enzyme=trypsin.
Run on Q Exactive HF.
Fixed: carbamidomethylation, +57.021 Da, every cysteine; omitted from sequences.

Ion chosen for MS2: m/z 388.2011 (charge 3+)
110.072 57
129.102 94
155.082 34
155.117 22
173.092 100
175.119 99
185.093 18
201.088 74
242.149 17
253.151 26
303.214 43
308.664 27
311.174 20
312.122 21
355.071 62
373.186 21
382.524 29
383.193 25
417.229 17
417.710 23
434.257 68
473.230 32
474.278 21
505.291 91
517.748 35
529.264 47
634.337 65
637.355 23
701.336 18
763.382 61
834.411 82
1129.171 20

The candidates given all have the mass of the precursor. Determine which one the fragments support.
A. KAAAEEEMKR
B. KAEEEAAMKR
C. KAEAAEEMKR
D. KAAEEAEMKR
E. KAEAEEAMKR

KAEAEEAMKR, candidate E. Compare the matched b and y ions: 4 for A, 8 for B, 7 for C, 7 for D and 11 for E.

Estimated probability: 99%
Ion assignments:
y1	175.119
y2	303.214
y3	434.257
y4	505.291
y4²⁺	253.151
y5	634.337
y6	763.382
y7	834.411
y7²⁺	417.710
y9²⁺	517.748
b5	529.264
y3-NH3	417.229
y5-H2O²⁺	308.664
y6-H2O²⁺	373.186
y8-H2O²⁺	473.230
b3-H2O	311.174
b4-NH3	383.193
precursor-NH3³⁺	382.524
internal AE-CO	173.092
internal AE	201.088